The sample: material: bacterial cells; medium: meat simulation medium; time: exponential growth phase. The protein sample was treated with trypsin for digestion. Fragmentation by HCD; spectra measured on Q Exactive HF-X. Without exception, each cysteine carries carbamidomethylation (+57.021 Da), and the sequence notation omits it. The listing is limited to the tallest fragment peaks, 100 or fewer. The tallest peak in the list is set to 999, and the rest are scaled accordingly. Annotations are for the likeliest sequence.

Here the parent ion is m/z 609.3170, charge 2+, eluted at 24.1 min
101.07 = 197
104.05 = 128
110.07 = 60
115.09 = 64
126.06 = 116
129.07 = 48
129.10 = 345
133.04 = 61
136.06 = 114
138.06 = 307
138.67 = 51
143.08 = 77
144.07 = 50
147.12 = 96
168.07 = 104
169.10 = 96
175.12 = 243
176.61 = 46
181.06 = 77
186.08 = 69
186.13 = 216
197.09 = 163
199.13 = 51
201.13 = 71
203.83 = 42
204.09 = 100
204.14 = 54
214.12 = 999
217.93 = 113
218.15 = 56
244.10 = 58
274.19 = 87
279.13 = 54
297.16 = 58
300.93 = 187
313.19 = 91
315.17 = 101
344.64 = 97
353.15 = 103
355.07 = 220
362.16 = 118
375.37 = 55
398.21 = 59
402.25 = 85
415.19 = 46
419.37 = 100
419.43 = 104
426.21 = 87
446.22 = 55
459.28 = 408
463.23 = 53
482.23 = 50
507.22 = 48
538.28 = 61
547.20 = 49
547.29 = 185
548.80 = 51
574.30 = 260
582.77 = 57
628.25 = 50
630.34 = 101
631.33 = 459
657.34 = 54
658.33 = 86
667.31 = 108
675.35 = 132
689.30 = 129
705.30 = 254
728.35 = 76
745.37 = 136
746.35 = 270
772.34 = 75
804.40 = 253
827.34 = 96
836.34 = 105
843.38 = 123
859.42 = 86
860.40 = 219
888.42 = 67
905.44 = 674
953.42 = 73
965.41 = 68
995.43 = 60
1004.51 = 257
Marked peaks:
Q immonium: 101.07
y1-H2O: 129.10
y1: 147.12
a2: 186.13
b2-NH3: 197.09
y2-NH3: 201.13
b2: 214.12
y2: 218.15
internal-NVT-H2O: 297.16
b3: 313.19
internal-NVT: 315.17
y6: 547.29
y7-H2O: 657.34
y7-NH3: 658.33
y7: 675.35
b7: 728.35
y8: 804.40
y9-NH3: 888.42
y9: 905.44
y10: 1004.51
Rank 1: VNVTEQGNGTAK (near certain)
PTMs: none
Elemental formula: C49H84N16O20
Calculated monoisotopic mass: 1216.6048 Da
Intensity explained: 37%
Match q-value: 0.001
Source protein: Uncharacterized protein (CKN69_01235, A0A2R7ZYG2)
Location: 47-58
Protein's organism: Carnobacterium divergens
Precursor neutral mass: 1216.619 Da
Residues whose order the peaks leave open: V1-N2, N8-T10